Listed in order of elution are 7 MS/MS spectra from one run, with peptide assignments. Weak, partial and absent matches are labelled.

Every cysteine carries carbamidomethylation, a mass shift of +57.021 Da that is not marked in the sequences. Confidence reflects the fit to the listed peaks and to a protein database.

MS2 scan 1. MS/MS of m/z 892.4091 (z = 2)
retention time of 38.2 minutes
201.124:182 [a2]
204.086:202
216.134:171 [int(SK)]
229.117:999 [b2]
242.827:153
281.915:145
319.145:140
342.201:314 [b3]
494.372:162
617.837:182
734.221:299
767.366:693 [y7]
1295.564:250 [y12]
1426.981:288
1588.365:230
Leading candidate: VELM[Oxidation]ENGEVCSSASKK, very likely
Mass error: -5.1 ppm
Stretches of unproven order: V1-E2, E5-V9, C10-K16

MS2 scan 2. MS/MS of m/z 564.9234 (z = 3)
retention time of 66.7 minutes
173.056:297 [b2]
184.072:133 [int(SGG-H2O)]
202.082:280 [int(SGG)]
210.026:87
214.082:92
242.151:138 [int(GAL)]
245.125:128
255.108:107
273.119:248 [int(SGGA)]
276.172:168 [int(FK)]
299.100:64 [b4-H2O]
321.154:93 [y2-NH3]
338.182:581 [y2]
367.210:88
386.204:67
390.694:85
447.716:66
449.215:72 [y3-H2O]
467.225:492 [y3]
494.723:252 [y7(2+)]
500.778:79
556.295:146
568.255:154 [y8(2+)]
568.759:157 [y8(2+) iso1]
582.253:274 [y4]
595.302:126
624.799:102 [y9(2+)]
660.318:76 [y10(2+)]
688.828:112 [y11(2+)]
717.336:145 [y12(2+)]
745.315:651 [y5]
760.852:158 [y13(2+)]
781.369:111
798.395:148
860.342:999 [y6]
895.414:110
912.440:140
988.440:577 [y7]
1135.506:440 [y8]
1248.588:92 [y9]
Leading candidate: GDSGGALFKDYDEYR, near certain
Mass error: +3.3 ppm
Stretches of unproven order: G1-D2, Y14-R15

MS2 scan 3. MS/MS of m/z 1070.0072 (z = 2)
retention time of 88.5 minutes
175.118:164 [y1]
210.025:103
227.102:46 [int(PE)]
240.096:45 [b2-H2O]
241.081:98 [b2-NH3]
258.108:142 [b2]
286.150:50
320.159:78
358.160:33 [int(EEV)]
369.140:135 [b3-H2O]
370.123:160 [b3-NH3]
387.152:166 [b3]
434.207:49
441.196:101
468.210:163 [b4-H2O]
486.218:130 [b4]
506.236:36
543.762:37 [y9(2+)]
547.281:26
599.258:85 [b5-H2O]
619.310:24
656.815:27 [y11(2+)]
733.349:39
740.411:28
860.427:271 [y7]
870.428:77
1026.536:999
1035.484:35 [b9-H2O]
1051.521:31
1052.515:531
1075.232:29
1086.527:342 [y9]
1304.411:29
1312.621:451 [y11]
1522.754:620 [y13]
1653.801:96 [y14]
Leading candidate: QEEVMPLPEPEPVTECVR, very likely
Mass error: -1.2 ppm
Stretches of unproven order: Q1-E2, P6-L7, P8-E9, P10-E11, P12-V17

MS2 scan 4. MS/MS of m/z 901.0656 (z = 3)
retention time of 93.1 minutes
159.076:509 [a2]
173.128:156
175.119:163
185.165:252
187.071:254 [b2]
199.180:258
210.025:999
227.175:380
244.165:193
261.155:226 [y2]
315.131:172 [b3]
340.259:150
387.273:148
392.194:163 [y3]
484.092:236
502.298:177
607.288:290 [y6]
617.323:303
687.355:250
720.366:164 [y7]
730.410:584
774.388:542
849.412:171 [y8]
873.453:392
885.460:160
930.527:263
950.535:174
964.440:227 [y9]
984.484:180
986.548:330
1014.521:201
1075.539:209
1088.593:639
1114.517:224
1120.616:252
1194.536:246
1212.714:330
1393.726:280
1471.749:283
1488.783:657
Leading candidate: DAQCSGLQDRYDSLQDELGSAMNK, very likely
Mass error: -0.2 ppm
Stretches of unproven order: D1-A2, C4-Q15, G19-A21, N23-K24

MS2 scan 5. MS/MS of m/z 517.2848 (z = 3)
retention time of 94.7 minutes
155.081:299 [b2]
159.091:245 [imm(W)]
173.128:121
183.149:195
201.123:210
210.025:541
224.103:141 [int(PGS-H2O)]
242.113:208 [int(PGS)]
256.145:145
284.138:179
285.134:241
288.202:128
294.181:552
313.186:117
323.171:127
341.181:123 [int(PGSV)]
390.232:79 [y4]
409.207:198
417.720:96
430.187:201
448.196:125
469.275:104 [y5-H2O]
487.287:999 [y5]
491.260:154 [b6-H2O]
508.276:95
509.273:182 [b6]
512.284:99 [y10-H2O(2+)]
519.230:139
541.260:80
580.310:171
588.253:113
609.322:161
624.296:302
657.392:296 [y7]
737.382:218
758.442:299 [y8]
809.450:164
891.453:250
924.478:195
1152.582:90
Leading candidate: GPGSPLPWTGLPGSVK, very likely
Mass error: +1.6 ppm
Stretches of unproven order: G1-P2, G3-L6, P7-W8, G10-L11, G13-K16
Probable co-eluting peptide: HFYASEGFTVDFK/3 at m/z 516.58, with b2 285.134, y2 294.181, y3 409.207, b3 448.196, y4 508.276, y5 609.322

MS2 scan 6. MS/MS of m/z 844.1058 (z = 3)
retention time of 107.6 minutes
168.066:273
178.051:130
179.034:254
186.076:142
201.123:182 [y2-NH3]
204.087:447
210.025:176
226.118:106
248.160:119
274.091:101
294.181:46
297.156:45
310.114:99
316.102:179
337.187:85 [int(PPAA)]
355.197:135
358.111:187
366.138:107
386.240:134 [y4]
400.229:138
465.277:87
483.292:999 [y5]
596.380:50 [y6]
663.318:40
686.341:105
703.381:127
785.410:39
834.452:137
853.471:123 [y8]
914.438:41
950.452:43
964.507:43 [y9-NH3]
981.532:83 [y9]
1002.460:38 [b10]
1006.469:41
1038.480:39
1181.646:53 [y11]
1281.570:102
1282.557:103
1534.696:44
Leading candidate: ITESADVASQYAISLQEQLPPAAK, toss-up or ITESADVASQYAISIQEQLPPAAK, toss-up

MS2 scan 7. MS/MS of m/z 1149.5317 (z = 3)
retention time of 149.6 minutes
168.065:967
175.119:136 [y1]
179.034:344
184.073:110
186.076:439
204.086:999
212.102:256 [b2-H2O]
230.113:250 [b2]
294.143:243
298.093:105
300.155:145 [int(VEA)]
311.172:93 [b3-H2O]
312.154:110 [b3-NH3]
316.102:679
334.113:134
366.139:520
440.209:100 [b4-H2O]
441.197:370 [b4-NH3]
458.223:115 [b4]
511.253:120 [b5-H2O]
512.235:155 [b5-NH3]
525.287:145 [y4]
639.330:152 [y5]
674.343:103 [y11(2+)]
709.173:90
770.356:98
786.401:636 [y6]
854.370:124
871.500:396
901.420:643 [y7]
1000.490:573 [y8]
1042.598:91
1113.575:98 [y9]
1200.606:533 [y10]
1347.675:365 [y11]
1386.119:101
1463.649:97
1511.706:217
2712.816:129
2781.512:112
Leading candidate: QTVEAMQTILDDLTM[Oxidation]DDYFSIVDFNHNVR, likely or QTVEAM[Oxidation]QTILDDLTMDDYFSIVDFNHNVR, long shot

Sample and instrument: The sample was taken from Salmo salar. Sample conditions: material: blood plasma. Protease used: trypsin. Run on Q Exactive.